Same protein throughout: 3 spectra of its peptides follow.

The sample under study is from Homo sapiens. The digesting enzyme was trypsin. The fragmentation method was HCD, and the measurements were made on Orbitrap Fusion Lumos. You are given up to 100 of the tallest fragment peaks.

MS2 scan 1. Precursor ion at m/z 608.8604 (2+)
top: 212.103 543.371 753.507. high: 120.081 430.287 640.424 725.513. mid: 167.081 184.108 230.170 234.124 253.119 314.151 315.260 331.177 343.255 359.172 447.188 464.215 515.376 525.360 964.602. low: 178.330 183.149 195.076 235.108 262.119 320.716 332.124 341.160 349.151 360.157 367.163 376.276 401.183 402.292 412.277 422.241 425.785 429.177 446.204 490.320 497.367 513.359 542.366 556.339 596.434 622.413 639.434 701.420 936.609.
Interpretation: (tmt)-ISLPLPNFS
How sure: 99%
Alternatives: none close
What each peak is:
ion	m/z
Imm-F	120.08
PN-CO internal	184.11
PN internal	212.10
whole tag	230.17
NF-CO internal	234.12
y2-H2O	235.11
y2	253.12
NF internal	262.12
a1	315.26
b1	343.26
y3-H2O	349.15
PNF internal	359.17
y3	367.16
a2	402.29
b2-H2O	412.28
PLPN internal	422.24
b2	430.29
y4-H2O	446.20
y4-NH3	447.19
y4	464.22
a3	515.38
b3-H2O	525.36
b3	543.37
b4-H2O	622.41
b4	640.42
a5	725.51
b5	753.51
a7	936.61
b7	964.60

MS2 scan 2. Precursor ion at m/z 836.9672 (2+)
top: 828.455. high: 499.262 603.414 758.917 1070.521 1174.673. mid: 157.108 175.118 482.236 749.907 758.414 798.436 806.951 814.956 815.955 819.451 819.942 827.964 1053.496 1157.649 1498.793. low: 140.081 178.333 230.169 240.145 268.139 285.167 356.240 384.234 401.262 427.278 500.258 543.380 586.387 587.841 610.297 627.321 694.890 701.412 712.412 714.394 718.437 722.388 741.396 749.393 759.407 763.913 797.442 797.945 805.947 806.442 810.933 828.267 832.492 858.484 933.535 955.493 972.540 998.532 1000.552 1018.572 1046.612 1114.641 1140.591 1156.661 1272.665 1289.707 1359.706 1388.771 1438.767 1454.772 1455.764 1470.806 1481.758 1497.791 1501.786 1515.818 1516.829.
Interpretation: RQVDQLTNDK(tmt)AR
How sure: 99%
Alternatives: none close
What each peak is:
ion	m/z
y1-H2O	157.11
y1	175.12
whole tag	230.17
b2-NH3	268.14
b2	285.17
a3	356.24
b3	384.23
b4-NH3	482.24
b4	499.26
y3-NH3	586.39
y8 2+	587.84
y3	603.41
b5-NH3	610.30
b5	627.32
y10 2+	694.89
y4-NH3	701.41
b10 2+	714.39
y4	718.44
b6-H2O	722.39
b11-NH3 2+	741.40
b11 2+	749.91
y11 2+	758.92
precursor-H2O 2+	827.96
precursor-NH3 2+	828.46
y5	832.49
y6	933.54
b8	955.49
y7	1046.61
b9-NH3	1053.50
b9	1070.52
y8-H2O	1156.66
y8-NH3	1157.65
y8	1174.67
y9-NH3	1272.67
y9	1289.71
y10	1388.77
y11	1516.83

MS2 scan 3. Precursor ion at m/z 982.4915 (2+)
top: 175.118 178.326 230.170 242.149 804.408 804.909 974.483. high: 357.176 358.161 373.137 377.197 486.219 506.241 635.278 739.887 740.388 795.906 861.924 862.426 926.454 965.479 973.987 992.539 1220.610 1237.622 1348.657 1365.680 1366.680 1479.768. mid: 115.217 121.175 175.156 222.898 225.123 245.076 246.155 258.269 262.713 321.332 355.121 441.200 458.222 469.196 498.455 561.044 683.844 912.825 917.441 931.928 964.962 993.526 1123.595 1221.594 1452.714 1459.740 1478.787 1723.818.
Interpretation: LQDEIQNMK(tmt)EEMAR
How sure: 99%
Alternatives: none close
What each peak is:
ion	m/z
y1	175.12
b2-NH3	225.12
whole tag	230.17
b2	242.15
DE internal	245.08
y2	246.16
b3	357.18
DEI internal	358.16
QDE internal	373.14
y3	377.20
a4	458.22
b4-NH3	469.20
b4	486.22
y4	506.24
y5	635.28
y10 2+	739.89
y11 2+	804.41
y11 2+ M+1	804.91
y12 2+	861.92
y12 2+ M+1	862.43
y13-NH3 2+	917.44
precursor-NH3 2+	973.99
precursor-NH3 2+ M+1	974.48
y6	992.54
y7	1123.60
y8-NH3	1220.61
y8	1237.62
y9-NH3	1348.66
y9	1365.68
y9 M+1	1366.68

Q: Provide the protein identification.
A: Vimentin (VIM, P08670).

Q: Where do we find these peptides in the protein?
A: RQVDQLTNDKAR (159-170), LQDEIQNMKEEMAR (365-378), ISLPLPNFS (411-419).

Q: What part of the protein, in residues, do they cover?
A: Coverage: 35 of 466 residues, 8%.